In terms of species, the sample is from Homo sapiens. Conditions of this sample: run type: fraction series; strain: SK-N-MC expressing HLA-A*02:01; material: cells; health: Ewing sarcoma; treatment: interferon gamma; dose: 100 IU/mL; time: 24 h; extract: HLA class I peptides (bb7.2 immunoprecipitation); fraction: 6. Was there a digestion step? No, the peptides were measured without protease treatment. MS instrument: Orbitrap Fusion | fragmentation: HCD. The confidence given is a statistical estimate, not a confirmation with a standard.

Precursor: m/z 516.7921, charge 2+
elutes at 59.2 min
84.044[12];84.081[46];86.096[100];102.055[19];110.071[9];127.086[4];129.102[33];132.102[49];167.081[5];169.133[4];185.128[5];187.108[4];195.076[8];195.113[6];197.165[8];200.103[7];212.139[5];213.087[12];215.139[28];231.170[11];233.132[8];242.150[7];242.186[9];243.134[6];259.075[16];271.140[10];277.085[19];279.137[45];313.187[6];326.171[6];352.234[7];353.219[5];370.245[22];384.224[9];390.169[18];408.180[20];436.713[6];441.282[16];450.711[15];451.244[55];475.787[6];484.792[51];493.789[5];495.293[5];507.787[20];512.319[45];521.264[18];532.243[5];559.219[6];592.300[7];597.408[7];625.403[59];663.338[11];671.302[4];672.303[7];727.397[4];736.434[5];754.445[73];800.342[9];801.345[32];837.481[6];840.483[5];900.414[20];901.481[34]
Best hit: KLQAALEM[+15.9949]L
Estimated probability: 0.99
Runners-up: none
Modifications: oxidation on M8
Calculated mass: 1031.5685 Da
Precursor mass error: +1.1 ppm
Intensity explained: 79%
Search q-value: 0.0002
Source protein: Tripartite motif-containing protein 5 (TRIM5, Q9C035)
Stretches of unproven order: K1-L2
Fragment assignments: 132.10 (y1), 279.14 (y2), 408.18 (y3), 521.26 (y4), 592.30 (y5), 663.34 (y6), 242.19 (b2), 370.25 (b3), 441.28 (b4), 512.32 (b5), 625.40 (b6), 754.45 (b7), 901.48 (b8), 451.24 (b8++), 215.14 (y2-CH4SO), 390.17 (y3-H2O), 727.40 (y7-CH4SO), 840.48 (y8-CH4SO), 352.23 (b3-H2O), 353.22 (b3-NH3), 212.14 (b4-H2O++), 495.29 (b5-NH3), 736.43 (b7-H2O), 837.48 (b8-CH4SO), 597.41 (a6), 484.79 (precursor-CH4SO++), 507.79 (precursor-H2O++), 185.13 (int(AL)), 200.10 (int(QA)), 242.15 (int(LQ)), 243.13 (int(LE)), 259.08 (int(EM[+15.9949]-H2O)), 271.14 (int(QAA)), 277.09 (int(EM[+15.9949])), 313.19 (int(LQA)), 384.22 (int(LQAA)), 84.04 (immonium E-H2O), 84.08 (immonium K-NH3), 86.10 (immonium L/I), 102.06 (immonium E)